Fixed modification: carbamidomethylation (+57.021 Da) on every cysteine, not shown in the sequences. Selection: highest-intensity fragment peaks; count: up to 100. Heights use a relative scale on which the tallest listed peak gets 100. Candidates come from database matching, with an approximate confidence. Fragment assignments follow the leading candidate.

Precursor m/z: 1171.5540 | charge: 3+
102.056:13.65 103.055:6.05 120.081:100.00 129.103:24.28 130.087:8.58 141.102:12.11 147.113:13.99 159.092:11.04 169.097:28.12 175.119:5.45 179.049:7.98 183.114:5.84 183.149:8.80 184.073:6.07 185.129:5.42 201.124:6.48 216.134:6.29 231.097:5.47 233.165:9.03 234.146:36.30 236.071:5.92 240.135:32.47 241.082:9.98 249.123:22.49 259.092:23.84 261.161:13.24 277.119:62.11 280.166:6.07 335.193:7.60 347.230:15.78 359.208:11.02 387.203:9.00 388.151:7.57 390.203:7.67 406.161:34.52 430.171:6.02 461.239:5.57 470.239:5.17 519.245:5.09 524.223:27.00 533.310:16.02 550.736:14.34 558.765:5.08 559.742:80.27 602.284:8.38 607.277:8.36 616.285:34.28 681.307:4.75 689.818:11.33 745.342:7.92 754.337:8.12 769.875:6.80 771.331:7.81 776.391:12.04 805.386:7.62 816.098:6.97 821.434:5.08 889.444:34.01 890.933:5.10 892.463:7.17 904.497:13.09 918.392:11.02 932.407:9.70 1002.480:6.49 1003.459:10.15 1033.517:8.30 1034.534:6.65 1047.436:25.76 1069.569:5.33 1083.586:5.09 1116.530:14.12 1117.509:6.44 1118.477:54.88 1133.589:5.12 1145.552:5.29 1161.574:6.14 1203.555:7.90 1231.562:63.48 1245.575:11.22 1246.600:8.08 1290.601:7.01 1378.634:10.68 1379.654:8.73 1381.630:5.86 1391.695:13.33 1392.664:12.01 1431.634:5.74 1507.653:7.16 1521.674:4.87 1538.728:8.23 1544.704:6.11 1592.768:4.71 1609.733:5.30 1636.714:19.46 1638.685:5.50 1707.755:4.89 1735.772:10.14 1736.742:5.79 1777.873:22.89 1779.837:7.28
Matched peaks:
* 147.113 = y1 +K
* 234.146 = y2 +S
* 347.230 = y3 +L
* 533.310 = y4 +W
* 776.391 = y6 +NE
* 904.497 = y7 +K
* 1033.517 = y8 +E
* 1161.574 = y9 +Q
* 1391.695 = y11 +TE
* 1538.728 = y12 +F
* 769.875 = y12(2+)
* 805.386 = y13(2+) +A
* 1777.873 = y15 +PA
* 889.444 = y15(2+)
* 771.331 = b7
* 918.392 = b8 +F
* 1047.436 = b9 +E
* 524.223 = b9(2+)
* 1118.477 = b10 +A
* 559.742 = b10(2+)
* 1231.562 = b11 +L
* 616.285 = b11(2+)
* 1378.634 = b12 +F
* 689.818 = b12(2+)
* 1507.653 = b13 +E
* 754.337 = b13(2+)
* 1636.714 = b14 +E
* 1735.772 = b15 +V
* 129.103 = y1-H2O
* 130.087 = y1-NH3
* 216.134 = y2-H2O
* 1592.768 = y13-NH3
* 550.736 = b10-H2O(2+)
* 607.277 = b11-H2O(2+)
* 681.307 = b12-NH3(2+)
* 745.342 = b13-H2O(2+)
* 141.102 = int(PA-CO)
* 169.097 = int(PA)
* 183.114 = int(LS-H2O)
* 185.129 = int(AL)
* 201.124 = int(LS)
* 231.097 = int(TE)
* 233.165 = int(LF-CO)
* 240.135 = int(PAA)
* 241.082 = int(EE-H2O)
* 249.123 = int(FT)
* 259.092 = int(EE)
* 261.161 = int(LF)
* 277.119 = int(FE)
* 387.203 = int(WLS)
* 388.151 = int(FEE-H2O)
* 390.203 = int(LFE)
* 406.161 = int(FEE)
* 430.171 = int(NEW)
* 461.239 = int(FEAL)
* 519.245 = int(LFEE)
* 102.056 = imm E
* 120.081 = imm F
* 159.092 = imm W
First choice: DGPERESFEALFEEVPAAFTEQEKNEWLSK
Conf.: secure
PTMs: none; Formula: C157H230N38O54; Monoisotopic mass: 3511.6420 Da; Explained intensity: 79%; Backbone bonds with an ion: 20 of 29; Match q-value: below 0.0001; From protein: Bifunctional purine biosynthesis protein (ad-5, Q7SDI1); Location: 503-532; Residues whose order the peaks leave open: D1-S7, P16-A17, T20-E21, N25-E26

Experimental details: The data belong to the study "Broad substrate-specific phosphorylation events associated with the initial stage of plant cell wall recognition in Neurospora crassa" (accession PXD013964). Sample species: Neurospora crassa. The sample: strain: FGSC 2489; genotype: wild type; medium: Vogel's salts, pre-grown on 2% sucrose; treatment: D-galacturonic acid + L-rhamnose; dose: 1 mM each; time: 2 minute. Cleaved with trypsin. The data come from Q Exactive.